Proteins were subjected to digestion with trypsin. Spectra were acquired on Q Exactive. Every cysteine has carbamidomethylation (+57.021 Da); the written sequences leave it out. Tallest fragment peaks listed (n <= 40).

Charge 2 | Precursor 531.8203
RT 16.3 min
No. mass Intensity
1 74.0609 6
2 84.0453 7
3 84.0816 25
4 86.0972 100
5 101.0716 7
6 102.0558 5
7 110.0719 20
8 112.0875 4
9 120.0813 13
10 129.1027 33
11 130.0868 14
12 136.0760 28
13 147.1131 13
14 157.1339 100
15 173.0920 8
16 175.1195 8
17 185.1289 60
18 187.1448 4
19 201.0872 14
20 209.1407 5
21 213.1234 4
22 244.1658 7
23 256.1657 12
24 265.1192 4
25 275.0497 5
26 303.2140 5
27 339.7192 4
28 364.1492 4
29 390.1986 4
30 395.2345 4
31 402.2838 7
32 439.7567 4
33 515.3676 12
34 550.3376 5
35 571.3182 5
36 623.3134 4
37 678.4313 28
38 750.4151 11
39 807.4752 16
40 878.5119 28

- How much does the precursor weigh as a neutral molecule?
  Take the m/z, subtract 1.00728, multiply what remains by 2, and you get 1061.626 Da.

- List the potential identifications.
  1. ALAEYLVRK (0.99)

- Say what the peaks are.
  84.0453 [E-H2O immonium]; 84.0816 [K-NH3 immonium]; 86.0972 [L/I immonium]; 102.0558 [E immonium]; 112.0875 [R-NH3 immonium]; 129.1027 [y1-H2O+]; 130.0868 [y1-NH3+]; 136.0760 [Y immonium]; 147.1131 [y1+]; 157.1339 [a2+]; 173.0920 [internal AE-CO]; 185.1289 [b2+]; 201.0872 [internal AE]; 256.1657 [b3+]; 303.2140 [y2+]; 339.7192 [y5++]; 364.1492 [internal AEY]; 395.2345 [y6-H2O++]; 402.2838 [y3+]; 439.7567 [y7++]; 515.3676 [y4+]; 678.4313 [y5+]; 807.4752 [y6+]; 878.5119 [y7+]